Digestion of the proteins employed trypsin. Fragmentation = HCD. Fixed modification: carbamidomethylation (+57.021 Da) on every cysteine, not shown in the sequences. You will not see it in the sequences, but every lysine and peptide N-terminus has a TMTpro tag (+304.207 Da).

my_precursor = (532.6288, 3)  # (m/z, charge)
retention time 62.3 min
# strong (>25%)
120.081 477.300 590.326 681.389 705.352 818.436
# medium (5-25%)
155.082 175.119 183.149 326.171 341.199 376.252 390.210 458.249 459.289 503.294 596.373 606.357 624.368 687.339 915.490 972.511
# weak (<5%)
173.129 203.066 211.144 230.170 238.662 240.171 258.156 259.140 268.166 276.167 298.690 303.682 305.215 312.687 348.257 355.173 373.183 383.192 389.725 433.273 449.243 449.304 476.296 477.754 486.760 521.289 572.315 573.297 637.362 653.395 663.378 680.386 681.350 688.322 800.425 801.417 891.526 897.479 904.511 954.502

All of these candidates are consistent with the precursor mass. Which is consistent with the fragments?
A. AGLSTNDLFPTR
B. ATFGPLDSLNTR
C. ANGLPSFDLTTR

ATFGPLDSLNTR, choice B. Matches among the b and y ions: 4 for A, 16 for B and 3 for C.

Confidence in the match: 0.99
Fragment assignments:
- imm F, 120.081
- int. GP, 155.082
- y1, 175.119
- int. PL-CO, 183.149
- int. DS, 203.066
- int. PL, 211.144
- y2-H2O, 258.156
- y2-NH3, 259.140
- int. GPL, 268.166
- y2, 276.167
- tag ion, 305.215
- int. PLD, 326.171
- a1, 348.257
- y3-NH3, 373.183
- b1, 376.252
- int. GPLD, 383.192
- y3, 390.210
- y8-H2O++, 449.243
- a2, 449.304
- y8++, 458.249
- b2-H2O, 459.289
- b2, 477.300
- y9-H2O++, 477.754
- y9++, 486.760
- y4, 503.294
- y5-H2O, 572.315
- y5-NH3, 573.297
- y5, 590.326
- a3, 596.373
- b3-H2O, 606.357
- b3, 624.368
- a4, 653.395
- b4-H2O, 663.378
- b4, 681.389
- y6-H2O, 687.339
- y6-NH3, 688.322
- y6, 705.352
- y7-H2O, 800.425
- y7-NH3, 801.417
- y7, 818.436
- b6, 891.526
- y8-H2O, 897.479
- y8, 915.490
- y9-H2O, 954.502
- y9, 972.511